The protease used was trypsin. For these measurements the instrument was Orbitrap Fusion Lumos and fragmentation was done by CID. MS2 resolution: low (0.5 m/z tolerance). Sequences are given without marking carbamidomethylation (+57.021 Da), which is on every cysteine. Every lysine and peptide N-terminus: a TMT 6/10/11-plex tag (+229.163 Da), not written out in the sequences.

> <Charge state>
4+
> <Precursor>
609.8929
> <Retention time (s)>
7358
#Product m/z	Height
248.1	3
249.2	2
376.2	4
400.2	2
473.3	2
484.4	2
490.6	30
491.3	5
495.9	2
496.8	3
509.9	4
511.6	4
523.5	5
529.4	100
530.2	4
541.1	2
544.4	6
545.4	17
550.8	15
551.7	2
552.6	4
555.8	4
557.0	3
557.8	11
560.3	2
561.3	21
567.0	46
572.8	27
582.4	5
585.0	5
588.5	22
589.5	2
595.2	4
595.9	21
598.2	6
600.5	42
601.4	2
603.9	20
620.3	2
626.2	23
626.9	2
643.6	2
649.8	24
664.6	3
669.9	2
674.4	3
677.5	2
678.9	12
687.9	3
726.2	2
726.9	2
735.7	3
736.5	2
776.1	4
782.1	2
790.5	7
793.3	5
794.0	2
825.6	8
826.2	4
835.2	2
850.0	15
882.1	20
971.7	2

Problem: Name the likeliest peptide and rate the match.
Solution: LSLPNGKPVSVVLLANK
Assignment confidence: almost certain

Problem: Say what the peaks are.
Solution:
376.2	y1
490.6	y2
561.3	y3
674.4	y4
776.1	b11^2+
825.6	b12^2+
882.1	b13^2+
544.4	y3-NH3

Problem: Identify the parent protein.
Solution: Ras-related protein Rab-38 (RAB38, P57729), residues 112 to 128.

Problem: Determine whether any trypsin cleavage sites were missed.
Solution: None present.

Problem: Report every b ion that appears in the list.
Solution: b11, b12 and b13.